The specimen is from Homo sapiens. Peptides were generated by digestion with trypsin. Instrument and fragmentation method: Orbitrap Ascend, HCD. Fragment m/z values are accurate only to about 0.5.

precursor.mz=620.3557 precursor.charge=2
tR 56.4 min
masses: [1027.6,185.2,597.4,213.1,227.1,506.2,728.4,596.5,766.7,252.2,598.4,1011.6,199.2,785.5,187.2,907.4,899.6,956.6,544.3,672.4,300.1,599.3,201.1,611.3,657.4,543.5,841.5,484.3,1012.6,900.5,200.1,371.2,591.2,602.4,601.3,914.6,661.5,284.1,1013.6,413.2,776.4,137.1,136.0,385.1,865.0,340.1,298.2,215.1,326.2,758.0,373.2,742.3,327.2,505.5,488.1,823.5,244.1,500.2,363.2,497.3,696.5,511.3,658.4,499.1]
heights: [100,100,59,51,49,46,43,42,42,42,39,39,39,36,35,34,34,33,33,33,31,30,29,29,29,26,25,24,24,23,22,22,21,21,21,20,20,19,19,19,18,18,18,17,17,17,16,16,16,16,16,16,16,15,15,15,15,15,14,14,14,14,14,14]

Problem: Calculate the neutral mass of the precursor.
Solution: Neutral mass = 2 × (m/z − 1.00728) = 1238.697 Da.

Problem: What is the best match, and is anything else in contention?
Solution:
1) VLADLAIYEPK[+8.0142], 99%

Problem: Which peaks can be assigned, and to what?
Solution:
136.0	immonium Y
137.1	y(1)-H2O+
185.2	a(2)+
213.1	b(2)+
252.2	y(2)+
284.1	b(3)+
363.2	y(3)-H2O+
371.2	a(4)+
544.3	y(4)+
611.3	parent-H2O++
657.4	y(5)+
658.4	y(5)+ isotope
696.5	b(7)+
728.4	y(6)+
823.5	y(7)-H2O+
841.5	y(7)+
956.6	y(8)+
1027.6	y(9)+

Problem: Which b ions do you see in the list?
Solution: b2, b3 and b7.

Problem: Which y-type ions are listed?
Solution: y2, y4, y5, y6, y7, y8 and y9.